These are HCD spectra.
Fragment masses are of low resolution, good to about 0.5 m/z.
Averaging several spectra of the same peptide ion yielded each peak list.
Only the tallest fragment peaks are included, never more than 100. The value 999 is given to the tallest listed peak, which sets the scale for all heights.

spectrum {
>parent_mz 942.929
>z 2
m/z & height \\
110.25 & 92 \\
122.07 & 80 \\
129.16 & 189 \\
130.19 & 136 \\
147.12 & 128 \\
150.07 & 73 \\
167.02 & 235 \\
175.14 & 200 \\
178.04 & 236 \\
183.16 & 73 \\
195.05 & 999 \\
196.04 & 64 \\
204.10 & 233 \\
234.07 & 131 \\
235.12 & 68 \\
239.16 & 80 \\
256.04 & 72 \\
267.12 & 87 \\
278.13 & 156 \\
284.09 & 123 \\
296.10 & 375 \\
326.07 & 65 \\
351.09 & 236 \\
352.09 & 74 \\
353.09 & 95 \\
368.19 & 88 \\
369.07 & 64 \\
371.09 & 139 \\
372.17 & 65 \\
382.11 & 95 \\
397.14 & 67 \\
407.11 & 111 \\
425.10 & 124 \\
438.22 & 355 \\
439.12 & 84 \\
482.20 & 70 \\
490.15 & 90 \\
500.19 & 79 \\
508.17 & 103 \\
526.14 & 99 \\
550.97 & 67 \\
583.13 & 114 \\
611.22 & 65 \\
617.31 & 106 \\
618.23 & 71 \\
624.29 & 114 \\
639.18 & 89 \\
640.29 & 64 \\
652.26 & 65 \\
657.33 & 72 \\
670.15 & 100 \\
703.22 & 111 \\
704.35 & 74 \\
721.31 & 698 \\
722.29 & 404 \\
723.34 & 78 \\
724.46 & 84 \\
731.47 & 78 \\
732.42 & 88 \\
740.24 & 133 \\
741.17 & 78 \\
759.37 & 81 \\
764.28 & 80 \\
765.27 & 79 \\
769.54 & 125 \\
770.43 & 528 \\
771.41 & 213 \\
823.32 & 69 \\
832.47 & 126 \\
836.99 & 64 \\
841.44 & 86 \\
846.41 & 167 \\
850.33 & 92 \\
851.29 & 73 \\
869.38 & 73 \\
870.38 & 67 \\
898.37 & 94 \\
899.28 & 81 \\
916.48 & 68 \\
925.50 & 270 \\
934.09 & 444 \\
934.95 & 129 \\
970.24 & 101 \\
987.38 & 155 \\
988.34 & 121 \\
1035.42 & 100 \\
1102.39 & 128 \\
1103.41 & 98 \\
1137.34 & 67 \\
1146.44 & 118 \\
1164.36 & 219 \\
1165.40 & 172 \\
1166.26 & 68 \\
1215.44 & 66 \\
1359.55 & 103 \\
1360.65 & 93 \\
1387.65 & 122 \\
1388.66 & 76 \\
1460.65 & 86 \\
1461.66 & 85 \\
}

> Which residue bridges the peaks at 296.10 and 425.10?
The gap comes to 129.00. The residue that fits is glutamate (E), residue mass 129.04.

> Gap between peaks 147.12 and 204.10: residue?
Gap: 56.98 | Match: glycine (G) | Residue mass: 57.02

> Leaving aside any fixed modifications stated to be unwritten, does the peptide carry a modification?
No, none.

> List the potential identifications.
1. GHTETGSIDHEPWSFGK 99%

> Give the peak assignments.
147.12 -> y_1; 204.10 -> y_2; 351.09 -> y_3; 438.22 -> y_4; 624.29 -> y_5; 721.31 -> y_6; 850.33 -> y_7; 987.38 -> y_8; 1102.39 -> y_9; 1215.44 -> y_10; 1359.55 -> y_12; 1460.65 -> y_13; 195.05 -> b_2; 296.10 -> b_3; 425.10 -> b_4; 526.14 -> b_5; 583.13 -> b_6; 670.15 -> b_7; 898.37 -> b_9; 1035.42 -> b_10; 1164.36 -> b_11; 724.46 -> b_13^2; 841.44 -> b_15^2; 278.13 -> b_3-H2O; 407.11 -> b_4-H2O; 508.17 -> b_5-H2O; 652.26 -> b_7-H2O; 1146.44 -> b_11-H2O; 167.02 -> a_2; 397.14 -> a_4; 934.09 -> prec-H2O^2; 352.09 -> y_3+i; 439.12 -> y_4+i; 722.29 -> y_6+i; 988.34 -> y_8+i; 1103.41 -> y_9+i; 1165.40 -> b_11+i; 1360.65 -> y_12+i; 1461.66 -> y_13+i

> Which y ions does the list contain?
y1, y2, y3, y4, y5, y6, y7, y8, y9, y10, y12 and y13.

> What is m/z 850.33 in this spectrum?
m/z: 850.33 | Ion: y_7 | Description: the last 7 residues (EPWSFGK), charge 1+